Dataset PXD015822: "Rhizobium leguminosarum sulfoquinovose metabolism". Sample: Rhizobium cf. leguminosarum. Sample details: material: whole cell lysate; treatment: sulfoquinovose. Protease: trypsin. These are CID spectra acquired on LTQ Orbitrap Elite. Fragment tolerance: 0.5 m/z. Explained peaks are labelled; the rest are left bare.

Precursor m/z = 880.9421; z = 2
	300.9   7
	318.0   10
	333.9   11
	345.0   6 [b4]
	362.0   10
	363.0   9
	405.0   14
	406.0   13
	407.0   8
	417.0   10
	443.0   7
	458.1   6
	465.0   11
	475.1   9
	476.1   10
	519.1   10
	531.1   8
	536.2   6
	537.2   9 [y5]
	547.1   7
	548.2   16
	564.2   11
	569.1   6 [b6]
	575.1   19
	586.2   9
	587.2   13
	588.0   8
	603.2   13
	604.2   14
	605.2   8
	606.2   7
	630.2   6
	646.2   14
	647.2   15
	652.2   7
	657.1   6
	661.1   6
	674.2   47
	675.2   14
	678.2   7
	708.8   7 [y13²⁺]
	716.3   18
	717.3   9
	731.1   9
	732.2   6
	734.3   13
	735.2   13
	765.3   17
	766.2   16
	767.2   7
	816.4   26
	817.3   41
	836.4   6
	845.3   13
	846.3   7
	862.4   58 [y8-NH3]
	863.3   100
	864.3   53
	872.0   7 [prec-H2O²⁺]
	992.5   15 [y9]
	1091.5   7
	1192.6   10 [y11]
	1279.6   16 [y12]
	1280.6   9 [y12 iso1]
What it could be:
1. TTAAHSTVILNDTSSSR 99%
Formula: C71H121N23O29
Calculated monoisotopic mass: 1759.8701 Da
Bond coverage: 5 of 16
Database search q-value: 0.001
Observed mass: 1759.870 Da
Order not shown by the fragments: T1-A4, T7-V8, I9-D12, T13-R17